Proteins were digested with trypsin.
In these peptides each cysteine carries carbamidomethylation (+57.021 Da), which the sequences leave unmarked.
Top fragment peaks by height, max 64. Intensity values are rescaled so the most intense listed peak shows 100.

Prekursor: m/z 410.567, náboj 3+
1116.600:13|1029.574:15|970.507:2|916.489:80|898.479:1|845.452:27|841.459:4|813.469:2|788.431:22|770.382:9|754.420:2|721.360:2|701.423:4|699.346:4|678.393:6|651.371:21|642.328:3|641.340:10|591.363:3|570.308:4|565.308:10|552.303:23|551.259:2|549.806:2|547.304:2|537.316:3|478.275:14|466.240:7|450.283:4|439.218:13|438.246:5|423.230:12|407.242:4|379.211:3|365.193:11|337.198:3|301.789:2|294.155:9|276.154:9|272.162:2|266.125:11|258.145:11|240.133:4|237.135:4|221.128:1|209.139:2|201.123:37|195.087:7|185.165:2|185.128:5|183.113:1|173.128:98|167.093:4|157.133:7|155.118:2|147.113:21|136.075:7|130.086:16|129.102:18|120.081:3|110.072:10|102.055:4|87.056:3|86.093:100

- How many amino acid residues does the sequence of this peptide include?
  11 residues long.

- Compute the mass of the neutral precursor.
  By the relation M = (m/z − 1.00728) × 3, M is 1228.679 Da.

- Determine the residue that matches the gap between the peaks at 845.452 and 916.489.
  The difference is 71.037, which corresponds to alanine (A), residue mass 71.037.

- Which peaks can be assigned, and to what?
  173.13 a2, 916.49 y8, 201.12 b2, 845.45 y7, 552.30 y4, 788.43 y6, 651.37 y5, 147.11 y1, 129.10 y1-H2O, 130.09 y1-NH3, 1029.57 y9, 439.22 y3, 1116.60 y10, 423.23 y7++, 266.13 int AGH, 365.19 int AGHV, 258.15 y2-H2O, 110.07 imm H, 276.15 y2, 294.16 int GHV, 195.09 int GH, 157.13 int LA-CO, 136.08 imm Y, 678.39 b7, 185.13 int LA, 102.06 imm E, 167.09 int GH-CO, 407.24 int GHVL, 237.14 int HV, 379.21 int LAGH, 209.14 int HV-CO, 549.81 y10-H2O++, 272.16 int SLA, 898.48 y8-H2O, 183.11 b2-H2O

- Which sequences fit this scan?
  ISLAGHVLYEK [confident]

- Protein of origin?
  SCD domain-containing protein (SMACR_03947, A0A8S8ZYE5), residues 601 to 611.